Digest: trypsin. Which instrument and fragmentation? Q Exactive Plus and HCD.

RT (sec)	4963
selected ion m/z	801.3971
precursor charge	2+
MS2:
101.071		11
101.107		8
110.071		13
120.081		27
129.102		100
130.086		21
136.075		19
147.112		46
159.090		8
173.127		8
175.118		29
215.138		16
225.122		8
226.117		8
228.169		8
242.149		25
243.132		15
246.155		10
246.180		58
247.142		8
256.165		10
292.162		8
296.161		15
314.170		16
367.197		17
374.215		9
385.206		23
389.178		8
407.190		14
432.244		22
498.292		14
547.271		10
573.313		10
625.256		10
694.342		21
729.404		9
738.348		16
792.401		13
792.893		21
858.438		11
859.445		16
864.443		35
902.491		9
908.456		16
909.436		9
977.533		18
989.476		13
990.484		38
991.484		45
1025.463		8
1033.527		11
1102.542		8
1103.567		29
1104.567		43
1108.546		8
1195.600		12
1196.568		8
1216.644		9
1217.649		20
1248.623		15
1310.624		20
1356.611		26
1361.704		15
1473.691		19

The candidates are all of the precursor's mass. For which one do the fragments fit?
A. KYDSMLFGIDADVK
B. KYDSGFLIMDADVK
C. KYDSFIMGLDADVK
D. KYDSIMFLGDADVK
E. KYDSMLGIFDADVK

E = KYDSMLGIFDADVK. The b and y ion matches total 14 for A, 10 for B, 10 for C, 12 for D and 16 for E.

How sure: confident, 99%
What each peak is: a1 (101.107) | immonium F (120.081) | y1-H2O (129.102) | y1-NH3 (130.086) | immonium Y (136.075) | y1 (147.112) | y2-H2O (228.169) | y2 (246.180) | b2 (292.162) | b3-H2O (389.178) | b3 (407.190) | y4 (432.244) | y5 (547.271) | b5 (625.256) | y6 (694.342) | b6 (738.348) | y8 (864.443) | b8 (908.456) | y9 (977.533) | y11 (1195.600) | y12 (1310.624) | b12 (1356.611) | y13 (1473.691)